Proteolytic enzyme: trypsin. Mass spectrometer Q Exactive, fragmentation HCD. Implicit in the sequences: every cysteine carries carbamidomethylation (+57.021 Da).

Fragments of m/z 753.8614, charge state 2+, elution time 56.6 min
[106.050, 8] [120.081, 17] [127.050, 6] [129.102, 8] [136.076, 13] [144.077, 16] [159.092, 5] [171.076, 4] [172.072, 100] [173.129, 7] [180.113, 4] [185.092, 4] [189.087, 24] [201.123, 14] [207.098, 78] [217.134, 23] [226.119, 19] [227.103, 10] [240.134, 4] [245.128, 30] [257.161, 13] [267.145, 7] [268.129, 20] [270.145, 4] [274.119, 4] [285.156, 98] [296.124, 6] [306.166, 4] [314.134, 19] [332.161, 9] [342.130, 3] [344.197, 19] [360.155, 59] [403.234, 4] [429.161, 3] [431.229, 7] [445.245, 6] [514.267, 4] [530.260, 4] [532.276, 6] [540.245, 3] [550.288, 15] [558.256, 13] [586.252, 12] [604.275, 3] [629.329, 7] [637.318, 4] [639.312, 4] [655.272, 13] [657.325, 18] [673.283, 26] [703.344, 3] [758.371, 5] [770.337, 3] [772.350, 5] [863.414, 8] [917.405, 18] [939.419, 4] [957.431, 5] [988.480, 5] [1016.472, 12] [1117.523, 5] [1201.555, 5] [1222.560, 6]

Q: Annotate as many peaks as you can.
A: 106.050 is y1, 120.081 is imm F, 144.077 is a2, 172.072 is b2, 173.129 is int(VT-CO), 185.092 is int(SP), 189.087 is y2-H2O, 201.123 is int(VT), 207.098 is y2, 217.134 is int(PF-CO), 227.103 is int(PE), 245.128 is int(PF), 257.161 is a3, 267.145 is b3-H2O, 268.129 is b3-NH3, 285.156 is b3, 296.124 is int(PES-H2O), 306.166 is y3, 314.134 is int(PES), 332.161 is int(SPF), 342.130 is int(DPE), 344.197 is int(PFV), 360.155 is int(PFD), 429.161 is int(DPES), 431.229 is int(SPFV), 445.245 is int(PFVT), 532.276 is y5-H2O, 550.288 is y5, 558.256 is int(PESPF), 586.252 is int(PFDPE), 637.318 is y6, 657.325 is int(PESPFV), 673.283 is int(PFDPES), 863.414 is y8, 939.419 is b9-H2O, 957.431 is b9, 1201.555 is b11, 1222.560 is y11

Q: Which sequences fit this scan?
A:
1) NGIPFDPESPFVTS, very strong

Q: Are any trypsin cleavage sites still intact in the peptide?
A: Missed cleavages: none.